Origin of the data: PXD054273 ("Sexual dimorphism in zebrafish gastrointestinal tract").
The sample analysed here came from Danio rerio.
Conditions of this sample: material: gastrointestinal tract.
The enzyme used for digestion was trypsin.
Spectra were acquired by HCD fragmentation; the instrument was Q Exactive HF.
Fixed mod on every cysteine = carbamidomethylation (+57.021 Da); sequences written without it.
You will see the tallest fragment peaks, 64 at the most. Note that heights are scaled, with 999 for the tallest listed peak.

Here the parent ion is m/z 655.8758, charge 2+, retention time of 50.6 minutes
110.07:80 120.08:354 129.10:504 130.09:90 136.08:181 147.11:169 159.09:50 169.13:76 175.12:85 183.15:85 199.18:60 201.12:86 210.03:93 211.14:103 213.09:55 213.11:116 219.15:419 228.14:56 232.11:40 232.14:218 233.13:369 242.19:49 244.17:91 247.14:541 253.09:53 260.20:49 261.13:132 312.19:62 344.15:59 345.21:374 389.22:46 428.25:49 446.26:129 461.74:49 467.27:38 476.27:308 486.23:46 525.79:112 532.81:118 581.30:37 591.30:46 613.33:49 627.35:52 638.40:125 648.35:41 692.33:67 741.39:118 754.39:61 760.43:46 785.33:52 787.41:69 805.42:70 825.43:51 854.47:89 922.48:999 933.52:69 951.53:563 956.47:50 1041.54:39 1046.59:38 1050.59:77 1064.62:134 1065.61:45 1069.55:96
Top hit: FVLPLQDHTIK
How sure: 0.99
Calculated mass: 1309.7394 Da
Precursor mass error: -1.8 ppm
Bond coverage: 7 of 10
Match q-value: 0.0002
Protein: Coatomer subunit beta (copb1, Q66HV4)
Protein positions: 65-75
Taxon: Danio rerio
Precursor neutral mass: 1309.737 Da
Peak assignments:
- y8, 951.53
- b2, 247.14
- y1-H2O, 129.10
- a2, 219.15
- imm. F, 120.08
- y8++, 476.27
- y1, 147.11
- y9, 1064.62
- y6, 741.39
- y9++, 532.81
- y1-NH3, 130.09
- y7, 854.47
- imm. H, 110.07
- y8-H2O, 933.52
- internal-PLQDHT, 692.33
- y2-H2O, 242.19
- y2, 260.20
- y5, 613.33
- y8-H2O++, 467.27